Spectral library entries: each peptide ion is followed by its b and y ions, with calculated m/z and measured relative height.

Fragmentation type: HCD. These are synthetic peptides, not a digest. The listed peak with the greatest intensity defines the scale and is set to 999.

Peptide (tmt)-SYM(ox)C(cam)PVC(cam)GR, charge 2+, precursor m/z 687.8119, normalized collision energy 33
175.119	919	y1
232.140	330	y2
317.202	999	b1
392.171	260	y3
480.266	549	b2
588.292	899	y5
627.301	519	b3
748.323	370	y6
787.332	579	b4
895.358	310	y7
983.453	579	b6

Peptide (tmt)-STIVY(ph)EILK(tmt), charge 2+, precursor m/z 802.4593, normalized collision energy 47
317.202	579	b1
376.276	679	y1
418.250	999	b2
489.360	340	y2
531.334	759	b3
602.444	150	y3
630.402	500	b4
731.486	80	y4
873.432	130	b5
1002.475	140	b6
1073.584	20	y6

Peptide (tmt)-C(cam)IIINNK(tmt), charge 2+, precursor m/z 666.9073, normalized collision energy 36
376.276	889	y1
390.201	999	b1
490.319	340	y2
503.285	839	b2
604.362	729	y3
616.369	879	b3
717.446	669	y4
729.453	460	b4
830.530	609	y5
843.496	340	b5
943.614	350	y6

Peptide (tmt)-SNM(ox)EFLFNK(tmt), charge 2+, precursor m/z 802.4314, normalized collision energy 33
317.202	500	b1
376.276	749	y1
431.245	500	b2
490.319	749	y2
637.387	999	y3
750.471	500	y4
897.540	500	y5